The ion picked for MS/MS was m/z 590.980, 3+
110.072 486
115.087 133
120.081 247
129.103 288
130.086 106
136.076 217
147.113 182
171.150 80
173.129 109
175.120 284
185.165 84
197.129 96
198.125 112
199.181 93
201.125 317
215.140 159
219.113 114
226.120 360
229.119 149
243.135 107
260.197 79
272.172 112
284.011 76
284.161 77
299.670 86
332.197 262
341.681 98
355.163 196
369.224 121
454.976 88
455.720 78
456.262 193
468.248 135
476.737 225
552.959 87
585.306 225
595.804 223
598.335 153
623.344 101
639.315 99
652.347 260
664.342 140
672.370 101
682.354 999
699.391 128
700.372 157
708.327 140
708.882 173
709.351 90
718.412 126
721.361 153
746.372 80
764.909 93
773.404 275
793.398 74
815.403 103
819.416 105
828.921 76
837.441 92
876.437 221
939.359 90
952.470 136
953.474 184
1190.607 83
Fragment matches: 175.120 -> y1 +R, 272.172 -> y2 +P, 369.224 -> y3 +P, 456.262 -> y4 +S, 585.306 -> y5 +E, 682.354 -> y6 +P, 341.681 -> y6^2+, 819.416 -> y7 +H, 876.437 -> y8 +G, 1190.607 -> y11 +SNL, 595.804 -> y11^2+, 652.347 -> y12^2+ +L, 708.882 -> y13^2+ +L, 773.404 -> y14^2+ +E, 837.441 -> y15^2+ +Q, 226.120 -> b2 +PQ, 355.163 -> b3 +E, 468.248 -> b4 +L, 664.342 -> y6-18, 700.372 -> y13-17^2+, 764.909 -> y14-17^2+, 828.921 -> y15-17^2+, 198.125 -> a2, 173.129 -> internal LS-28, 201.125 -> internal LS, 215.140 -> internal EL-28, 243.135 -> internal EL, 110.072 -> immonium H
Possible identities:
1) PQELLSNLGHPESPPR | very strong, 99%
Modified residues: none
Elemental formula: C77H123N23O25
Backbone bonds with an ion: 13 of 15
From protein: S-phase kinase-associated protein 2 (SKP2, Q13309)
Taxon: Homo sapiens
Order taken from the database: S6-L8

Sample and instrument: Sample organism: Homo sapiens. Acquired with HCD fragmentation.